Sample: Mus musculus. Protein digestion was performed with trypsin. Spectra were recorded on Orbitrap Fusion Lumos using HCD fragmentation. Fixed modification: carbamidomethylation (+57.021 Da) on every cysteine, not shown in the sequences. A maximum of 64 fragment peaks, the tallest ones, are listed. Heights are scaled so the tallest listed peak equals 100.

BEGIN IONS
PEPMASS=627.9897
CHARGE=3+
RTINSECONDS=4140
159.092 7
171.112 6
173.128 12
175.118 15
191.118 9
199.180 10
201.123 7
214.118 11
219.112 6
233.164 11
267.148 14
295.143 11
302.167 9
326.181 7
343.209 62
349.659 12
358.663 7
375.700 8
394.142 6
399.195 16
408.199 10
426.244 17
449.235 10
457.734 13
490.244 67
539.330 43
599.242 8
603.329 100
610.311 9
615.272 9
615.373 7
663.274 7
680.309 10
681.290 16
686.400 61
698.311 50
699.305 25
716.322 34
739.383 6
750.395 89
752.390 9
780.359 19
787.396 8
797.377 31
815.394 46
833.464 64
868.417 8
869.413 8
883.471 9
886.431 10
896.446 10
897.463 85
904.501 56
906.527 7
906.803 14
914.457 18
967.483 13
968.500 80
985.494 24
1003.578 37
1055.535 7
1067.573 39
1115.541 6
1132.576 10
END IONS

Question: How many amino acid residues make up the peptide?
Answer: 17 residues in total.

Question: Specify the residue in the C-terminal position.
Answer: R = arginine.

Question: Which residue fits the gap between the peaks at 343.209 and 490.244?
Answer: The separation is 147.035, consistent with methionine (M) with oxidation at residue mass 147.035.

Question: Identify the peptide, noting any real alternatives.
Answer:
1. VNGSEQTVVAFFIM(+15.99)PAR	99%

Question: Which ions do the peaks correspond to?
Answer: y1 175.118, y3 343.209, y4 490.244, y5 603.329, y5++ 302.167, y6 750.395, y6++ 375.700, y7 897.463, y7++ 449.235, y8 968.500, y9 1067.573, b2 214.118, b6 615.272, b7 716.322, b8 815.394, b9 914.457, b10 985.494, y3-NH3 326.181, y4-CH4SO 426.244, y5-CH4SO 539.330, y6-CH4SO 686.400, y7-CH4SO 833.464, y8-CH4SO 904.501, b7-H2O 698.311, b8-H2O 797.377, b9-H2O 896.446, b10-H2O 967.483, b11-NH3 1115.541, a8 787.396, int(VA) 171.112, int(TV-CO) 173.128, int(AF-CO) 191.118, int(TV) 201.123, int(AF) 219.112, int(FF-CO) 267.148, int(FF) 295.143

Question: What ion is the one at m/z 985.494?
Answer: The ion b10 accounts for m/z 985.494: the first 10 residues (VNGSEQTVVA), charge 1+.

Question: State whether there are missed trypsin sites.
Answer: No missed sites.

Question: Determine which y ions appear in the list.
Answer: y1, y3, y4, y5, y6, y7, y8 and y9.